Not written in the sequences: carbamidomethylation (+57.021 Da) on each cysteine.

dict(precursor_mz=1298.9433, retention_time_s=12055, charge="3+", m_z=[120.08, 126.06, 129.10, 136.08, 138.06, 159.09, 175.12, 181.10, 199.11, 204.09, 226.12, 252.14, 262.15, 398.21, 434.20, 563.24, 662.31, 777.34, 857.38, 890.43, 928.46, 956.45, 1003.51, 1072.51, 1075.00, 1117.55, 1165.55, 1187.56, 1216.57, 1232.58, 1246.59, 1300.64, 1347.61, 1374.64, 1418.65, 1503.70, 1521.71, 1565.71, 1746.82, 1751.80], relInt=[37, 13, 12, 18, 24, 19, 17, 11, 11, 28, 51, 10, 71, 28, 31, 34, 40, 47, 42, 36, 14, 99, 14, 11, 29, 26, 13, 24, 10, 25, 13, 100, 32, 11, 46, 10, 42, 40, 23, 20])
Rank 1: AGEDFSIHVPYTGFPQPTAQWFADDNLLDVEGDSR 0.99
Modified residues: none
Chemical formula: C175H248N44O58
Monoisotopic mass: 3893.7809 Da
Precursor mass error: +7.0 ppm
Share of listed intensity explained: 83%
Order not fixed by the main ion series: A1-H8, P10-Y11, T12-G13, P15-Q16, P17-Q20, G32-D33
Assigned peaks: 175.12 (y1), 262.15 (y2), 434.20 (y4), 563.24 (y5), 662.31 (y6), 777.34 (y7), 890.43 (y8), 1003.51 (y9), 1117.55 (y10), 1232.58 (y11), 1347.61 (y12), 1418.65 (y13), 1565.71 (y14), 1751.80 (y15), 1075.00 (y19 2+), 1187.56 (y21 2+), 857.38 (b8), 956.45 (b9), 1216.57 (b11), 1374.64 (b13), 1521.71 (b14), 1746.82 (b16), 1072.51 (b20 2+), 1165.55 (b21 2+), 1503.70 (b14-H2O), 928.46 (a9), 181.10 (internal PT-H2O), 199.11 (internal PT), 226.12 (internal PQ), 398.21 (internal QPTA), 120.08 (immonium F), 136.08 (immonium Y), 159.09 (immonium W)

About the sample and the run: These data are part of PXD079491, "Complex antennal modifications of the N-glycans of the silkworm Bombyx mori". The specimen is from Bombyx mori. Digest: trypsin. Acquisition: HCD on Q Exactive HF.